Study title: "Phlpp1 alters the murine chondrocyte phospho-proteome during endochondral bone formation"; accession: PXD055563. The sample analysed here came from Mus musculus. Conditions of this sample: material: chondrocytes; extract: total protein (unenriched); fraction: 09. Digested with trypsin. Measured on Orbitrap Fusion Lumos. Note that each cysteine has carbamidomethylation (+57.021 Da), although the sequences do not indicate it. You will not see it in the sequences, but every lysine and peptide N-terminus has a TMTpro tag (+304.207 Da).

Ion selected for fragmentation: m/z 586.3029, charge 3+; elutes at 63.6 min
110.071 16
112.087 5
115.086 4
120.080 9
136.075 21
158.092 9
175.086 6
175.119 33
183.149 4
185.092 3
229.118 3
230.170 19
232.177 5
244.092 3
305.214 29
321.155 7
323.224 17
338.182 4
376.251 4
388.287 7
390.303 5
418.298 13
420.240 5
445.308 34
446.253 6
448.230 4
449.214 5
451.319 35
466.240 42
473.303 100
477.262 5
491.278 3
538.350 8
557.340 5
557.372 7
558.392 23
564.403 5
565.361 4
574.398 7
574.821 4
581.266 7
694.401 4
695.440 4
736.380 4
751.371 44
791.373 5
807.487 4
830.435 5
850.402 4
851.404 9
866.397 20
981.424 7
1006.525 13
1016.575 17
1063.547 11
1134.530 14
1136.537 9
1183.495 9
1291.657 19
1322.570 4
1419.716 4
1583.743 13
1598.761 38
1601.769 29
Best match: IRW(ox)DDGLDQYR
How sure: 90%
Chemical formula: C71[13C]7H118N20[15N]2O24
Theoretical neutral mass: 1755.8865 Da
Precursor error: +0.2 ppm
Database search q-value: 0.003
Observed mass: 1755.887 Da
Order not shown by the fragments: none
Explained peaks: 751.371 = y6 | 466.240 = y3 | 175.119 = y1 | 305.214 = cleaved tag | 136.075 = Imm-Y | 866.397 = y7 | 1291.657 = b8 | 418.298 = b1 | 1006.525 = b5 | 1063.547 = b6 | 158.092 = y1-NH3 | 1183.495 = y9 | 574.398 = b2 | 321.155 = y2-NH3 | 981.424 = y8 | 557.372 = b2-NH3 | 581.266 = y4 | 446.253 = b4^2+ | 390.303 = a1 | 112.087 = Imm-R-NH3 | 449.214 = y3-NH3 | 1419.716 = b9 | 448.230 = y3-H2O | 1322.570 = y10-NH3 | 338.182 = y2